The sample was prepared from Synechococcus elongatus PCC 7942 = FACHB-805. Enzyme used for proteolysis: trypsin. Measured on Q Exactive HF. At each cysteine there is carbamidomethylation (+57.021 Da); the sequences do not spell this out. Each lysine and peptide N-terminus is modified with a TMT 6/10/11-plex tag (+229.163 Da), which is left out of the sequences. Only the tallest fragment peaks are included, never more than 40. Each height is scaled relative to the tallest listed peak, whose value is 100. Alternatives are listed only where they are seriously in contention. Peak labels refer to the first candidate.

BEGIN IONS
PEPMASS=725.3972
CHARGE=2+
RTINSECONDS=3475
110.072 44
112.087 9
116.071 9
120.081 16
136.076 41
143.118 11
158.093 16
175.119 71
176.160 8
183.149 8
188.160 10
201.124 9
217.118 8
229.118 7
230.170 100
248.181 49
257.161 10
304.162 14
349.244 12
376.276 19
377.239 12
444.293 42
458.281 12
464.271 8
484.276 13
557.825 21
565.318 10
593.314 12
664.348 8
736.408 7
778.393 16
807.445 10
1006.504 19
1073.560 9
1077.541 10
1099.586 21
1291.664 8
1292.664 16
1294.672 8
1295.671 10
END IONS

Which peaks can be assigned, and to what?
112.09: Imm-R-NH3 | 120.08: Imm-F | 158.09: y1-NH3 | 175.12: y1 | 230.17: whole tag | 257.16: y2-NH3 | 349.24: a1 | 377.24: b1 | 444.29: y4 | 464.27: b2 | 565.32: a3 | 593.31: b3 | 664.35: b4 | 778.39: b5 | 1006.50: b7 | 1073.56: y10 | 1077.54: b8

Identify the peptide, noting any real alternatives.
FSEANLDAVVR
Match confidence: high, 99%

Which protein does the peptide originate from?
Uncharacterized AAA domain-containing protein ycf46 (Synpcc7942_1620, Q31MR9), residues 163 to 173.

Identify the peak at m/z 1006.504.
m/z 1006.504 is assigned as b7, that is, the first 7 residues (FSEANLD), charge 1+.

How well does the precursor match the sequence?
Calculation gives m/z 725.3986, hence an error of -1.9 ppm.